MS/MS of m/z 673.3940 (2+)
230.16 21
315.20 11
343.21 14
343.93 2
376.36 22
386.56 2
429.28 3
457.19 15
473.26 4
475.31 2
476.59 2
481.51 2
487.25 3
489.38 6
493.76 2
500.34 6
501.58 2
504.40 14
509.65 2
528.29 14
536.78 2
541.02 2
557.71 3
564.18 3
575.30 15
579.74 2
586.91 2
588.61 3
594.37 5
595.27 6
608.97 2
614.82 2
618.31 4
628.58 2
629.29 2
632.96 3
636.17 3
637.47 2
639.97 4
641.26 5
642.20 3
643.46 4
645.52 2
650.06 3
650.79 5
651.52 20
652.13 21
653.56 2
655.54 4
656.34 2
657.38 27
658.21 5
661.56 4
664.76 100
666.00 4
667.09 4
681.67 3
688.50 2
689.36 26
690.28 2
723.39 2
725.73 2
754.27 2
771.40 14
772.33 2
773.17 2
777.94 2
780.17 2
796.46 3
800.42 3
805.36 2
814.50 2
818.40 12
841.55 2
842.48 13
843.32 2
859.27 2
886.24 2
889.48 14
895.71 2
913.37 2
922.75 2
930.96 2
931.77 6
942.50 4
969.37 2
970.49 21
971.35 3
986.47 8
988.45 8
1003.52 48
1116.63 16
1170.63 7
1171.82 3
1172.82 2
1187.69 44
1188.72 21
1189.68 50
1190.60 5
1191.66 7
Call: [TMT6plex]-LNAENAQK[TMT6plex] (prob. 0.75); or [TMT6plex]-INAENAQK[TMT6plex] (prob. 0.25)
Mass alone cannot separate the I and L versions.
Precursor neutral mass: 1344.773 Da
Labelled peaks for the first candidate: y1 (376.36) | y2 (504.40) | y3 (575.30) | y4 (689.36) | y5 (818.40) | y6 (889.48) | y7 (1003.52) | b1 (343.21) | b2 (457.19) | b3 (528.29) | b4 (657.38) | b5 (771.40) | b6 (842.48) | b7 (970.49) | y2-NH3 (487.25) | y5-H2O (800.42) | y7-NH3 (986.47) | a1 (315.20) | a2 (429.28) | a3 (500.34) | a7 (942.50) | precursor-H2O^2+ (664.76) | b4 isotope (658.21) | y4 isotope (690.28) | b5 isotope (772.33) | b6 isotope (843.32) | b7 isotope (971.35)

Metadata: Sample: Rattus norvegicus. Sample conditions: strain: Han Wistar (RjHan:WI); time: 12 weeks on diet; diet: CDAA and CSAA animals mixed in one TMT plex. Protease used: trypsin. Fragment spectra were generated by CID and measured on Orbitrap Fusion Lumos. Fragment m/z values are accurate only to about 0.5.